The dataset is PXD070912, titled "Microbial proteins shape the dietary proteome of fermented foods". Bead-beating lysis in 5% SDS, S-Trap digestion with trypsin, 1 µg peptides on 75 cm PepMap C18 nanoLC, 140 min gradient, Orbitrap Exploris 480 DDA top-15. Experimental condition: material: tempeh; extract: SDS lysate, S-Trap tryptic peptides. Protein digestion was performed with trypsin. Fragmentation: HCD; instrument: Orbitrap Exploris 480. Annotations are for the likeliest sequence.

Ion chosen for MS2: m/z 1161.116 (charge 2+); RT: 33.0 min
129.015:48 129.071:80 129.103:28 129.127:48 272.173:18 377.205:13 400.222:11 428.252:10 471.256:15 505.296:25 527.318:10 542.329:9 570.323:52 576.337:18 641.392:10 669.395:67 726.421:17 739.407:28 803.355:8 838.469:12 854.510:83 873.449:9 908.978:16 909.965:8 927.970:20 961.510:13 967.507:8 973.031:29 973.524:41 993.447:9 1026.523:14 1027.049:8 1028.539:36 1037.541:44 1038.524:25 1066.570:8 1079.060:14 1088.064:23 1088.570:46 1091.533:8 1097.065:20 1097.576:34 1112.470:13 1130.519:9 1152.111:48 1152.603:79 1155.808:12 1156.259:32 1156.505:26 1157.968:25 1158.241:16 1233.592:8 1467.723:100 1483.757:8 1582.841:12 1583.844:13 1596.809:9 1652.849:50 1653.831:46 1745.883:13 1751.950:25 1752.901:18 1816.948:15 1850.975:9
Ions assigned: 129.103 (y1-H2O) | 377.205 (y3) | 400.222 (b4) | 428.252 (int(KEAV)) | 471.256 (b5) | 505.296 (y4) | 542.329 (a6) | 570.323 (b6) | 576.337 (y5) | 669.395 (b7) | 726.421 (b8) | 739.407 (y6) | 838.469 (y7) | 854.510 (b9) | 873.449 (b16++) | 908.978 (b17++) | 961.510 (y17++) | 967.507 (y8) | 973.031 (b18++) | 1028.539 (b19-H2O++) | 1037.541 (b19++) | 1079.060 (b20-H2O++) | 1088.064 (b20++) | 1088.570 (b20++ 13C) | 1152.111 (parent-H2O++) | 1152.603 (parent-NH3++) | 1233.592 (y10) | 1467.723 (y12) | 1483.757 (b14) | 1582.841 (b15) | 1583.844 (b15 13C) | 1652.849 (y14) | 1745.883 (b16) | 1816.948 (b17) | 1850.975 (y16)
Putative peptide: AAKEAVVGKPHHEEVYAKETK
Estimated probability: 99%
Also possible: none close
Modified residues: none
Matched intensity: 60%
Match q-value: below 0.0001
Neutral mass: 2320.217 Da
Stretches of unproven order: A1-E4, P10-H11, H12-E13